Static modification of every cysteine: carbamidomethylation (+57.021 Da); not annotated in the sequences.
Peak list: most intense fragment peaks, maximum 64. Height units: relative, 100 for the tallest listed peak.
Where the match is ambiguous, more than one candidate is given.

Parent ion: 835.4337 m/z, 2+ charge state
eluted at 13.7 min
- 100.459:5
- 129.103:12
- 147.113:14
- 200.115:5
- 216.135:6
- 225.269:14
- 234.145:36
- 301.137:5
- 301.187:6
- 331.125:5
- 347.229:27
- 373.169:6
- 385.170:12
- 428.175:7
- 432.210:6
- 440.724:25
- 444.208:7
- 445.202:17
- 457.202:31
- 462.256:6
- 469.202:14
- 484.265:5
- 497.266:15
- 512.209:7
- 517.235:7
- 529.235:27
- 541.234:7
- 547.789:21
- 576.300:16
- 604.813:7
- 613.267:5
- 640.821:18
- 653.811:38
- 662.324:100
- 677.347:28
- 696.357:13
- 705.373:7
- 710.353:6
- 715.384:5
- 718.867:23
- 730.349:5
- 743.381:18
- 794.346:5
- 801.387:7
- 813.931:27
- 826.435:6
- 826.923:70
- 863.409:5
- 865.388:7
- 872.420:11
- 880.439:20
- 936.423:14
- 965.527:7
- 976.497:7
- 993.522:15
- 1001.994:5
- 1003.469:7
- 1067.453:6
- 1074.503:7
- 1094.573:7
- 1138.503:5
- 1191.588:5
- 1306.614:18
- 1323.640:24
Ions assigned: y1 +K at 147.113 | y2 +S at 234.145 | y3 +I at 347.229 | y4 +D at 462.256 | y5 +N at 576.300 | y6 +T at 677.347 | b1 +[Carbamyl]-R at 200.115 | b4 +GQV at 484.265 | b7 +TGT at 743.381 | b8 +H at 880.439 | b8 2+ at 440.724 | b9 +L at 993.522 | b9 2+ at 497.266 | b10 +T at 1094.573 | b10 2+ at 547.789 | b11 2+ +N at 604.813 | b12 +D at 1323.640 | b12 2+ at 662.324 | b13 2+ +I at 718.867 | y1-H2O at 129.103 | y2-H2O at 216.135 | b8-NH3 at 863.409 | b8-NH3 2+ at 432.210 | b9-NH3 at 976.497 | b11-NH3 at 1191.588 | b12-NH3 at 1306.614 | b12-NH3 2+ at 653.811 | b13-NH3 2+ at 710.353 | a7 at 715.384 | a9 at 965.527 | prec-H2O 2+ at 826.435 | prec-NH3 2+ at 826.923 | internal TND at 331.125 | internal LTND at 444.208
Candidates, best first:
1. [Carbamyl]-RGQVTGTHLTNDISK (very low)
Neutral mass: 1668.853 Da

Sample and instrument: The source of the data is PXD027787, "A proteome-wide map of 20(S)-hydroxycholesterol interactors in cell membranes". The sample comes from Mus musculus. The sample: strain: NIH3T3; material: cell lysate; extract: biotinylated 20(S)-hydroxycholesterol probe pulldown. Digestion of the proteins employed trypsin. Ions fragmented via HCD.